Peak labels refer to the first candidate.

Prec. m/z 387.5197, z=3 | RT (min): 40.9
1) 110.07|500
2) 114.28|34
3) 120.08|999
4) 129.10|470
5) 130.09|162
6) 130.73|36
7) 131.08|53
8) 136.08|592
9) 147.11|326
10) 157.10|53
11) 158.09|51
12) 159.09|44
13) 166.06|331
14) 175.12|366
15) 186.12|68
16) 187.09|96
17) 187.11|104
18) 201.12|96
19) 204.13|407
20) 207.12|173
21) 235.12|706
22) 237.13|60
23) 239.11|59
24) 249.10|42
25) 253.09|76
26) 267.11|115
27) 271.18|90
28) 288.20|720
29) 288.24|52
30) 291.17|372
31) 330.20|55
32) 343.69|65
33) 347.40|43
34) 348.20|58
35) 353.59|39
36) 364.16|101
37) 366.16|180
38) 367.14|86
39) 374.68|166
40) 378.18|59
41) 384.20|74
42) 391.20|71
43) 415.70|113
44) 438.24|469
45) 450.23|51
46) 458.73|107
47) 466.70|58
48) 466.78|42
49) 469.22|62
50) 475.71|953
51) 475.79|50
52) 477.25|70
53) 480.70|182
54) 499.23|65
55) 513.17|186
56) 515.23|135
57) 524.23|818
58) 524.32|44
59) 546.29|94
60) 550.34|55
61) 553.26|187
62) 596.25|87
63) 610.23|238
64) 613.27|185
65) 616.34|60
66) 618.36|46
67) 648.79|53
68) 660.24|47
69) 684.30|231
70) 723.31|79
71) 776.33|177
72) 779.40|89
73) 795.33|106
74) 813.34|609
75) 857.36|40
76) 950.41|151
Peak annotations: 147.11 y1; 204.13 y2; 291.17 y3; 438.24 y4; 553.26 y5; 684.30 y6; 813.34 y7; 950.41 y8; 475.71 y8++; 524.23 y9++; 348.20 b3; 477.25 b4; 723.31 b6; 129.10 y1-H2O; 130.09 y1-NH3; 186.12 y2-H2O; 187.11 y2-NH3; 795.33 y7-H2O; 466.70 y8-H2O++; 515.23 y9-H2O++; 330.20 b3-H2O; 207.12 internal PH-CO; 235.12 internal PH; 239.11 internal HE-CO; 249.10 internal HE-H2O; 267.11 internal HE; 364.16 internal PHE; 610.23 internal PHEMD; 110.07 imm H; 120.08 imm F
Plausible peptides:
1) LPHEMDFSGK (prob. 0.99)
Molecular formula: C51H77N13O16S
Calculated monoisotopic mass: 1159.5332 Da
Mass error: +3.5 ppm
Intensity explained: 62%
Bond coverage: 9 of 9
Precursor neutral mass: 1159.537 Da
Looks chimeric with: FVHDNYVIR [z=3] - 175.12 y1; 288.20 y2; 384.20 b3; 499.23 b4; 550.34 y4; 613.27 b5; 776.33 b6

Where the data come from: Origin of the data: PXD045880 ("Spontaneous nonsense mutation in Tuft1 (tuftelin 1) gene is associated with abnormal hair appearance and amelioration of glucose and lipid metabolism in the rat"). This one is from Rattus norvegicus. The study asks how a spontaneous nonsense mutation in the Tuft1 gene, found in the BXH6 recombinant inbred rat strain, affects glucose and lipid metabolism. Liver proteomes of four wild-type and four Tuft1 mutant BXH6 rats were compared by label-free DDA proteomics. Recorded for this sample: strain: BXH6 recombinant inbred; material: liver; genotype: wild type. Proteins were digested with trypsin. MS instrument: Orbitrap Exploris 480 | fragmentation: HCD.